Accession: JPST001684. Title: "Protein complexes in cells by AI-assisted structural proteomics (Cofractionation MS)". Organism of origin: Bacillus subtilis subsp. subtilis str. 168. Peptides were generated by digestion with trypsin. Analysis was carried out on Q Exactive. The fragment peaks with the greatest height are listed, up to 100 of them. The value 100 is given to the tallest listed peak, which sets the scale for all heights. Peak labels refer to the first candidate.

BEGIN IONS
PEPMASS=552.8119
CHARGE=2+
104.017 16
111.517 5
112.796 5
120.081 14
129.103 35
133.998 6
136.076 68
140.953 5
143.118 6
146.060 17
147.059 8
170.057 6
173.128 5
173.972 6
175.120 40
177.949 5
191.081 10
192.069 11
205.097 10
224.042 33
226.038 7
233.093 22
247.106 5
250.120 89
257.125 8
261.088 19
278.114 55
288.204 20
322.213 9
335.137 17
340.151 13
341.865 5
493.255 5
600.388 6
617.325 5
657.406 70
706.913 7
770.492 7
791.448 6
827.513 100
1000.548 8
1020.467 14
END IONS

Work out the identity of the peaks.
mz,ion
175.120,y1
288.204,y2
600.388,y5
657.406,y6
770.492,y7
827.513,y8
278.114,b2
335.137,b3
261.088,b2-17
250.120,a2
257.125,int(GAQ)
136.076,imm Y

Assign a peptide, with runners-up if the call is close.
NYGIGAQILR
Est. probability: 0.99